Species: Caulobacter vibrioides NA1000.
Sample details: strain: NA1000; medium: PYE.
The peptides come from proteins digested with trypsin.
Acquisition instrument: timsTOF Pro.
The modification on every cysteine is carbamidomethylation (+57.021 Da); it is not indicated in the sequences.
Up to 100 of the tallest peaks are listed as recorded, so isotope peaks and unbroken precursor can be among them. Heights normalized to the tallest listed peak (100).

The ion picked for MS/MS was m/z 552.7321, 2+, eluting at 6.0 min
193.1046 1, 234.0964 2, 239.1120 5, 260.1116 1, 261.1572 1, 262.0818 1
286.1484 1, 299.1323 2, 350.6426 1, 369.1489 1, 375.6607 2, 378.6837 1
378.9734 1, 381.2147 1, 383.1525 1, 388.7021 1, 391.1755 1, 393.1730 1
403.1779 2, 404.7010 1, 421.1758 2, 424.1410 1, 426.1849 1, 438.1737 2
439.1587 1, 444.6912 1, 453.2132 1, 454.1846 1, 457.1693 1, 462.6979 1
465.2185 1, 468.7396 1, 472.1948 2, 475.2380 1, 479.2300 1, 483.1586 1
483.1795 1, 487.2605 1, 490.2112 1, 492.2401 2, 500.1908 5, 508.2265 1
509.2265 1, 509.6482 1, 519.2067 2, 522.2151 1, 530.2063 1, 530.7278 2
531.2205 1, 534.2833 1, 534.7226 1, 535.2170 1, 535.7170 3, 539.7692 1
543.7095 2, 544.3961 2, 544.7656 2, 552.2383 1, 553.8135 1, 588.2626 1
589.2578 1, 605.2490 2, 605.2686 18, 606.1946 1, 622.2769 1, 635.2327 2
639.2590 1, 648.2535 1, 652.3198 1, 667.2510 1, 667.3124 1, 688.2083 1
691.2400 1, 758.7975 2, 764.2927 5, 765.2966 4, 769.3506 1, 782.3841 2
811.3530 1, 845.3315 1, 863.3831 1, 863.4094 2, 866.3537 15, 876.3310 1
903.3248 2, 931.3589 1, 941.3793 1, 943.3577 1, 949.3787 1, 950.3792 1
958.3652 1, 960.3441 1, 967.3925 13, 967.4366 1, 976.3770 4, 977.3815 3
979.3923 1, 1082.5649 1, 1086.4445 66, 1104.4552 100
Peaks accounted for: 261.1572 = y3, 508.2265 = y5, 605.2686 = y6, 383.1525 = y7^2, 866.3537 = y8, 967.3925 = y9, 239.1120 = b2, 500.1908 = b4, 490.2112 = y5-H2O, 949.3787 = y9-H2O, 472.1948 = a4, 1104.4552 = parent, 950.3792 = y9-H2O+i
Proposed peptide: HTTCPSCGGK
Confidence: near certain, 99%
Chemical formula: C42H69N15O16S2
Mass error: +0.8 ppm
Bond coverage: 6 of 9
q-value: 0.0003
Residues the ladder does not order: S6-C7, G8-K10